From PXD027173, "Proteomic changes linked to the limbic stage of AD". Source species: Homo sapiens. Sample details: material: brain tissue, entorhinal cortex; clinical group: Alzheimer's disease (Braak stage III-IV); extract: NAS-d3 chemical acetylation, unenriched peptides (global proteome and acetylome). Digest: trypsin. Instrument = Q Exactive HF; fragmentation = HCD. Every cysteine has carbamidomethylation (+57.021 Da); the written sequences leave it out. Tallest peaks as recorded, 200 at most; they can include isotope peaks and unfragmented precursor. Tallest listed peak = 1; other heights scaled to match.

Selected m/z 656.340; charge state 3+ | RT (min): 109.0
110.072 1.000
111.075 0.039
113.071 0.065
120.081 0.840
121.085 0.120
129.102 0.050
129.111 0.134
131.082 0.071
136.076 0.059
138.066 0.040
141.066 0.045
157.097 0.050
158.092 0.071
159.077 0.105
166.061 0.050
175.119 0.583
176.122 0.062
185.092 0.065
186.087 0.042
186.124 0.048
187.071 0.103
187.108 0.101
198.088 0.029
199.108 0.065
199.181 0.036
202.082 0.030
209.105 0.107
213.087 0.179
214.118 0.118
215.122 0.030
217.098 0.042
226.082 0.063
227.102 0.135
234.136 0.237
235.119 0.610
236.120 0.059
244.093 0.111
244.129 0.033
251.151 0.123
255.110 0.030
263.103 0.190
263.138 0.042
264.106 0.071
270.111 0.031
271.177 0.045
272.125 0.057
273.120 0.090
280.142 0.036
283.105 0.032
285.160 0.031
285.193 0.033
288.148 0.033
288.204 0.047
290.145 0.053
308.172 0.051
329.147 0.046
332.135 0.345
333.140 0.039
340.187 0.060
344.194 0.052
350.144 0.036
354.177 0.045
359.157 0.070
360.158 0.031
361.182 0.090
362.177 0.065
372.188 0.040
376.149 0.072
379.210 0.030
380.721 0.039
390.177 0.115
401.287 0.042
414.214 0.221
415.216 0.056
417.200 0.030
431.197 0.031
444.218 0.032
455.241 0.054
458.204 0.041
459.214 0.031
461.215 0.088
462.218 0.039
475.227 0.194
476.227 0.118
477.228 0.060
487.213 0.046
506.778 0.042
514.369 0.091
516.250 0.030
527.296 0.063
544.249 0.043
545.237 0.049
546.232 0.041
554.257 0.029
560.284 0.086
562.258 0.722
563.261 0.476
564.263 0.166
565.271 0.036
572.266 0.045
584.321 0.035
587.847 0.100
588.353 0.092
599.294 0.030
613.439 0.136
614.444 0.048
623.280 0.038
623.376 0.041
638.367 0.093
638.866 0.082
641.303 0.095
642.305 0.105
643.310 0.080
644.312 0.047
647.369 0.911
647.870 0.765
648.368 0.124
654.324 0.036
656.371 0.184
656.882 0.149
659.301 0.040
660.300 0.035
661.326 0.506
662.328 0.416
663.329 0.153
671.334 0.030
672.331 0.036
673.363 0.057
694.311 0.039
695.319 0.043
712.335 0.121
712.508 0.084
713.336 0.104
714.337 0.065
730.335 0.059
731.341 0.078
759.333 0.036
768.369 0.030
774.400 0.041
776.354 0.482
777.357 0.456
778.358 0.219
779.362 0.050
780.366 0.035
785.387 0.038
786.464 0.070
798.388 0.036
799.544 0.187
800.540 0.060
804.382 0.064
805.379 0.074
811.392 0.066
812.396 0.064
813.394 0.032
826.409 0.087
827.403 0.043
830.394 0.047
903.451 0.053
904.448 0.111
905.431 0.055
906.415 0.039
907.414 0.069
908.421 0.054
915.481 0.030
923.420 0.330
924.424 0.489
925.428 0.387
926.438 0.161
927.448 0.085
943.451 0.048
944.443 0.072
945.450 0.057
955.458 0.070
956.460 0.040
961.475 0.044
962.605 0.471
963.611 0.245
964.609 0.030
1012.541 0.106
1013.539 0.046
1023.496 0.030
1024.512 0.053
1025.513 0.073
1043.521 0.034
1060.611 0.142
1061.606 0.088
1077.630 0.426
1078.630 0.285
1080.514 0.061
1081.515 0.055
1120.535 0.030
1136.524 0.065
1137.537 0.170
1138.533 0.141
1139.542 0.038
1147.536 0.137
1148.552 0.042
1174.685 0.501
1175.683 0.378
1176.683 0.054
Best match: IHYIGQNEPELLVAHAY
Probability: 90%
PTMs: none | Bond coverage: 12 of 16 | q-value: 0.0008 | From protein: Heme oxygenase 2 (HMOX2, P30519) | Location: 138-154 | Taxon: Homo sapiens | Cleavage: one end was not made by the enzyme | Order taken from the database: I1-H2, Q6-N7, H15-Y17
Peak assignments: imm. H (110.07), imm. H iso1 (111.08), imm. Y (136.08), b2 (251.15), y3 (390.18), b3 (414.21), b3 iso1 (415.22), y4 (461.22), y4 iso1 (462.22), y9++ (506.78), b4 (527.30), y5 (560.28), b5 (584.32), y6 (673.36), y13-NH3++ (712.34), y7 (786.46), b7 (826.41), y8 (915.48), b8 (955.46), b8 iso1 (956.46), y9 (1012.54), y9 iso1 (1013.54)